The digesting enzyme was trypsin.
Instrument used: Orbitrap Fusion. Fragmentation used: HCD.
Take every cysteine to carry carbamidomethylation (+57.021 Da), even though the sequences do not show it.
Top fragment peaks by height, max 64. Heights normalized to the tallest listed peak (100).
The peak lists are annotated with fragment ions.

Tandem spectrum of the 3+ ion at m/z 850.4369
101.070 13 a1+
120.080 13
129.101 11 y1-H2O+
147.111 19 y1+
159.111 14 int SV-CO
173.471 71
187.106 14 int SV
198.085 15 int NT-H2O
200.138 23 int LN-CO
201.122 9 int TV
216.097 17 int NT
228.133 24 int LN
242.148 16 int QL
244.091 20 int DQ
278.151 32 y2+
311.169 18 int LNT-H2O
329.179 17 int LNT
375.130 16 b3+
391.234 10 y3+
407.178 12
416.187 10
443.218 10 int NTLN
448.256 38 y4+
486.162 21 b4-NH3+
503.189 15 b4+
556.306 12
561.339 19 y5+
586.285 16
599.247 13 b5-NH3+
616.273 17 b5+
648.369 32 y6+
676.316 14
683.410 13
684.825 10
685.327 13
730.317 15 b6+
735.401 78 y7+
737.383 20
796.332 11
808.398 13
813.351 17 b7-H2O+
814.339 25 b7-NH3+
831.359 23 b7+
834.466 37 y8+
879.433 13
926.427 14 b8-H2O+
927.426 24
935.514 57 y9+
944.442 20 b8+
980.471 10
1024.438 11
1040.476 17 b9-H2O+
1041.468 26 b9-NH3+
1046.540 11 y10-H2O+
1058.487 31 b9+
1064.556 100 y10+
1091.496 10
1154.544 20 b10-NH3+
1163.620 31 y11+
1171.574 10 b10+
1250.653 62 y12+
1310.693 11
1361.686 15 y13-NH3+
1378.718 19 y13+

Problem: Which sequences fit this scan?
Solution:
1) QMDQLNTLNIQSVETVSSLGIMK (99%)